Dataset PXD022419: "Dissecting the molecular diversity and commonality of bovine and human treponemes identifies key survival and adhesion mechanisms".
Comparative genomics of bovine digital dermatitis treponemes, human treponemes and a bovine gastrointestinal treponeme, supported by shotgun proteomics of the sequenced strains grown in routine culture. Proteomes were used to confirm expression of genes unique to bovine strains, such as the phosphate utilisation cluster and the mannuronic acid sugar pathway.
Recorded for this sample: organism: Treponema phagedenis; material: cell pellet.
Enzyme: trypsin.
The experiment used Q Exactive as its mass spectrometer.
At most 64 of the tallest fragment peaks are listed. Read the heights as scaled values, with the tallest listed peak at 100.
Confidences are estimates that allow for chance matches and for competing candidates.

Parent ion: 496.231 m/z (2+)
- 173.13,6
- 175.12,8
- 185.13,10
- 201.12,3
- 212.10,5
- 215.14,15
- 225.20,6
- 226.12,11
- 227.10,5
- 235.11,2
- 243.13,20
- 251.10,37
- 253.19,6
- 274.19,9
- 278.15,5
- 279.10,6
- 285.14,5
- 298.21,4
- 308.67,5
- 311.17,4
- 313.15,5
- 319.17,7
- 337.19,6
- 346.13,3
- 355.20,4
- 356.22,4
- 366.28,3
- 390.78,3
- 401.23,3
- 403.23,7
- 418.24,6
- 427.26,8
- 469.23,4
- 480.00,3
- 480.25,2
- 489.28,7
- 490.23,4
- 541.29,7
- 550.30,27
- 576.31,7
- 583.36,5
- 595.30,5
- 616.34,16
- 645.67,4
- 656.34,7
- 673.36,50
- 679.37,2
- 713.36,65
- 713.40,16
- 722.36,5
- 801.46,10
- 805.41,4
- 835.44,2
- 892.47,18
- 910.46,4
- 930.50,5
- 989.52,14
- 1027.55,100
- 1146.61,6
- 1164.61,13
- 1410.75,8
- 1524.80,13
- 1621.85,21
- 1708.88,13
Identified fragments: 175.12 -> y1 +R, 274.19 -> y2 +V, 403.23 -> y3 +E, 550.30 -> y4 +F, 713.36 -> y5 +Y, 279.10 -> b2 +DY, 251.10 -> a2
First choice: DYYFEVR - high
Molecular formula: C47H62N10O14
Cleavages seen: 5 of 6
Protein match: Ribose/galactose/methyl galactoside import ATP-binding protein (mglA, A0A0B7GQP1)
Residues: 255-261
Measured neutral mass: 990.447 Da
Stretches of unproven order: D1-Y2
Apparently also in the isolation window: AILELPQSPNVFHPEKPSAVGSR/5 at m/z 495.47, with 185.13 -> b2, 298.21 -> b3, 319.17 -> y3, 418.24 -> y4, 427.26 -> b4, 489.28 -> y5, 576.31 -> y6, 673.36 -> y7, 801.46 -> y8, 930.50 -> y9, 1027.55 -> y10, 1164.61 -> y11, 1410.75 -> y13, 1524.80 -> y14, 1621.85 -> y15, 1708.88 -> y16